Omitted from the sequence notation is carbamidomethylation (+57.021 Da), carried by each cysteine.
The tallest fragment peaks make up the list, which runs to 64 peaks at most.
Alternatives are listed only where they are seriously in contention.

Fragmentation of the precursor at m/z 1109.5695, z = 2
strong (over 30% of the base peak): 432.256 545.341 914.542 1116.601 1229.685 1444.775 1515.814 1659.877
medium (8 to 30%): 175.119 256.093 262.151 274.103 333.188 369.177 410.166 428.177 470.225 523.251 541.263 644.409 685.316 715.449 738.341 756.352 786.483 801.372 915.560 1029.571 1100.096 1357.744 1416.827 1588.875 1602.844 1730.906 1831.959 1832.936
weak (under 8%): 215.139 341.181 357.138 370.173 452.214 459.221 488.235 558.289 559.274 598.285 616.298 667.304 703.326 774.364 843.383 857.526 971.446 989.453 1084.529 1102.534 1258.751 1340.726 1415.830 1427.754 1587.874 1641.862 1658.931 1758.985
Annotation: 175.12 -> y1 | 262.15 -> y2 | 333.19 -> y3 | 432.26 -> y4 | 545.34 -> y5 | 644.41 -> y6 | 715.45 -> y7 | 786.48 -> y8 | 857.53 -> y9 | 914.54 -> y10 | 1029.57 -> y11 | 1116.60 -> y12 | 1229.69 -> y13 | 1357.74 -> y14 | 1444.78 -> y15 | 1515.81 -> y16 | 1602.84 -> y17 | 1659.88 -> y18 | 1730.91 -> y19 | 1831.96 -> y20 | 274.10 -> b3 | 488.24 -> b5 | 559.27 -> b6 | 616.30 -> b7 | 703.33 -> b8 | 774.36 -> b9 | 989.45 -> b11 | 1102.53 -> b12 | 1340.73 -> y14-NH3 | 1427.75 -> y15-NH3 | 1641.86 -> y18-H2O | 256.09 -> b3-H2O | 369.18 -> b4-H2O | 470.23 -> b5-H2O | 541.26 -> b6-H2O | 598.29 -> b7-H2O | 685.32 -> b8-H2O | 756.35 -> b9-H2O | 843.38 -> b10-H2O | 971.45 -> b11-H2O | 1084.53 -> b12-H2O | 215.14 -> internal TI
Ranked matches:
* DGTITAGSASQISDGAAAVIVASR: 99%
Formula: C91H156N28O36; Calculated mass: 2217.1237 Da; Error: +0.3 ppm; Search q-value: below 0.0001; From protein: Probable acetyl-CoA acetyltransferase (atoB, Q0RDD4); Protein positions: 239-262; Organism: Frankia alni; Residues the ladder does not order: D1-T3
Another precursor seems to contribute: KTNDVAGDGTTTATILAQALVR [z=2] - 459.22 -> b4 | 558.29 -> b5 | 801.37 -> b8 | 1415.83 -> y14 | 1587.87 -> y16

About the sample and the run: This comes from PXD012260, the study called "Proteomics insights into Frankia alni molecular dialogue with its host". Material from Frankia alni ACN14a was analysed. Sample conditions: strain: ACN14a. Digestion protease: trypsin. The peptides were measured on Q Exactive.